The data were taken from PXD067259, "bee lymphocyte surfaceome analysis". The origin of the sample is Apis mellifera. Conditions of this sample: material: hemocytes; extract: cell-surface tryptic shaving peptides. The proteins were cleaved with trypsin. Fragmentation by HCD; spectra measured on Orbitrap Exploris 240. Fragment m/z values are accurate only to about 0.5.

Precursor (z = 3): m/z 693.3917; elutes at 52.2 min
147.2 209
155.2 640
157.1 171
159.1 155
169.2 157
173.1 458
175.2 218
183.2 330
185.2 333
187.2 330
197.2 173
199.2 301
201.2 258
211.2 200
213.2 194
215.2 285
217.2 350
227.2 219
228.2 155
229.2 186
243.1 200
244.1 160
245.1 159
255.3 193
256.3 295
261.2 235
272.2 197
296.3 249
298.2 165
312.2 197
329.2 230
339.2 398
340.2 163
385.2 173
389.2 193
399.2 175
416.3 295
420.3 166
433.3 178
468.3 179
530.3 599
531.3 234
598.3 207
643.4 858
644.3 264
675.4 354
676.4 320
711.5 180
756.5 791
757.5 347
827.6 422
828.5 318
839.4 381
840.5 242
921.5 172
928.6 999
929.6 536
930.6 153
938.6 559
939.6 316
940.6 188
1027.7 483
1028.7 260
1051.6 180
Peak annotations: y1 +R = 175.2 | y3 +GP = 329.2 | y4 +S = 416.3 | y5 +N = 530.3 | y6 +I = 643.4 | y7 +I = 756.5 | y8 +A = 827.6 | y9 +T = 928.6 | y10 +V = 1027.7 | b2 +LT = 215.2 | b6 = 598.3 | b7 +L = 711.5 | b8 +Q = 839.4 | b9 +V = 938.6 | b10 +L = 1051.6 | y1-18 = 157.1 | y3-17 = 312.2 | y4-17 = 399.2 | b2-18 = 197.2 | a2 = 187.2 | y2 or b3 = 272.2 | y5 isotope = 531.3 | y6 isotope = 644.3 | y7 isotope = 757.5 | b8 isotope = 840.5 | y9 isotope = 929.6 | b9 isotope = 939.6 | y10 isotope = 1028.7
Proposed sequence: LTGDNPLQVLVTAIINSGPR [confident, 99%]
Modified residues: none
Calculated mass: 2077.1532 Da
Mass error: +0.1 ppm
Explained intensity: 54%
Backbone bonds with an ion: 14 of 19
Protein: 40S ribosomal protein S5 (409728, A0A7M7LPS5)
Organism: Apis mellifera
Peptide ends: one end was not made by the enzyme
Order not shown by the fragments: L1-T2, G3-P6, G18-P19